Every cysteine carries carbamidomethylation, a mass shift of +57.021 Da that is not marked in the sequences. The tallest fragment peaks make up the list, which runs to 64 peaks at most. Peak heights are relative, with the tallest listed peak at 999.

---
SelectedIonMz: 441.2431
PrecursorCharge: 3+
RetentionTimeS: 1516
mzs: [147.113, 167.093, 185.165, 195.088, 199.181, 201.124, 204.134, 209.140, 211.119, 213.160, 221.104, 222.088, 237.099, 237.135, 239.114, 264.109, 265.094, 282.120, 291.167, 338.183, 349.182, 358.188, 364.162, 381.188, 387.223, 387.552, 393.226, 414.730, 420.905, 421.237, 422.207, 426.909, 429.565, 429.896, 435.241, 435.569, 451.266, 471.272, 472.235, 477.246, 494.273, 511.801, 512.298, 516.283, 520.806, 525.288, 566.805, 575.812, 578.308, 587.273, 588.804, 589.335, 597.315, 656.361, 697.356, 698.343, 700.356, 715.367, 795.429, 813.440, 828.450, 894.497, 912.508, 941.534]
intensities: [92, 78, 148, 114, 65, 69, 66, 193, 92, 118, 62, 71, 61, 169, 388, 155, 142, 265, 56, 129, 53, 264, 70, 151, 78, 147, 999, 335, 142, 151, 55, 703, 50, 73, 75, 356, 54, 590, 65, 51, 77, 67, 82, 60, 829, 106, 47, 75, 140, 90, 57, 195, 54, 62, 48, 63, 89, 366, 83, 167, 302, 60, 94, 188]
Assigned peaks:
- 147.113: y1 +K
- 204.134: y2 +G
- 291.167: y3 +S
- 422.207: y4 +M
- 578.308: y5 +R
- 715.367: y6 +H
- 358.188: y6^2
- 828.450: y7 +L
- 414.730: y7^2
- 941.534: y8 +L
- 471.272: y8^2
- 520.806: y9^2 +V
- 589.335: y10^2 +H
- 393.226: y10^3
- 282.120: b2 +[Carbamyl]-TH
- 381.188: b3 +V
- 494.273: b4 +L
- 516.283: b8^2
- 697.356: y6-18
- 698.343: y6-17
- 349.182: y6-18^2
- 511.801: y9-18^2
- 512.298: y9-17^2
- 264.109: b2-18
- 435.241: parent-18^3
- 435.569: parent-17^3
- 185.165: int VL-28
- 209.140: int HV-28
- 213.160: int VL
- 237.135: int HV
Proposed sequence: [Carbamyl]-THVLLHRMSGK, high, 85%
PTMs: carbamylation on the N-terminus | Formula: C56H96N20O15S | Monoisotopic mass: 1320.7085 Da | Mass error: -0.8 ppm | Explained intensity: 63% | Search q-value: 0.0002 | Source protein: AP-3 complex subunit beta-1 (AP3B1, O00203) | Residues the ladder does not order: none

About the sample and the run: The study covers Homo sapiens and Mus musculus. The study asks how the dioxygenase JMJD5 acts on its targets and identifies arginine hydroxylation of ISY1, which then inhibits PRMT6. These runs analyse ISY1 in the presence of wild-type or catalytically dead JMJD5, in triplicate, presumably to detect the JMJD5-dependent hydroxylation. The protein sample was treated with trypsin for digestion. Spectra were recorded on Orbitrap Fusion Lumos using HCD fragmentation.